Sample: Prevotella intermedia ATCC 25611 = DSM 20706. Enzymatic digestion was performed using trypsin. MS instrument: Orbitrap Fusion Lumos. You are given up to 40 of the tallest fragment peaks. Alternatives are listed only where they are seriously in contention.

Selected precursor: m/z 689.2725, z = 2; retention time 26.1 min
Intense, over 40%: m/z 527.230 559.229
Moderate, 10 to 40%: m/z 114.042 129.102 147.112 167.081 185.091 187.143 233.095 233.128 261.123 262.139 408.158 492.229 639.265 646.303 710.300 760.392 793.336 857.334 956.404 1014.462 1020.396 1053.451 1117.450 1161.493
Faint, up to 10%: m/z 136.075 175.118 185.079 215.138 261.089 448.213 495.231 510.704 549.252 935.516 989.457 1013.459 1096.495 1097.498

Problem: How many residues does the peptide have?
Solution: It has 11 residues.

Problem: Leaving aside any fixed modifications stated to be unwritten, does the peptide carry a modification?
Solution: Yes, record oxidation on M5 and oxidation on M7.

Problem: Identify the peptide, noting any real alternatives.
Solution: EMPYM[Oxidation]AM[Oxidation]TEDK
Chance of being right: 99%
Not ruled out: -

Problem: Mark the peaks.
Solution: y1+ = 147.112 | y2+ = 262.139 | y4+ = 492.229 | y5+ = 639.265 | y6+ = 710.300 | y7+ = 857.334 | y8+ = 1020.396 | y8++ = 510.704 | y9+ = 1117.450 | y9++ = 559.229 | b2+ = 261.089 | y1-H2O+ = 129.102 | y6-CH4SO+ = 646.303 | y7-CH4SO+ = 793.336 | y8-CH4SO+ = 956.404 | y9-CH4SO+ = 1053.451 | y9-CH4SO++ = 527.230 | a2+ = 233.095 | int(PY-CO) = 233.128 | int(PY) = 261.123 | int(PYM[Oxidation]) = 408.158 | Y immonium = 136.075

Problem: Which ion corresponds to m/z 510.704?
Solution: The peak at m/z 510.704 is y8++: the last 8 residues (YMAMTEDK), charge 2+.

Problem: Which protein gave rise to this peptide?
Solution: Halomucin (CTI18_09960, A0A2G8I6Z4), residues 95 to 105 (not unique: other genes encoding it, 1).

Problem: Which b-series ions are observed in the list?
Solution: b2.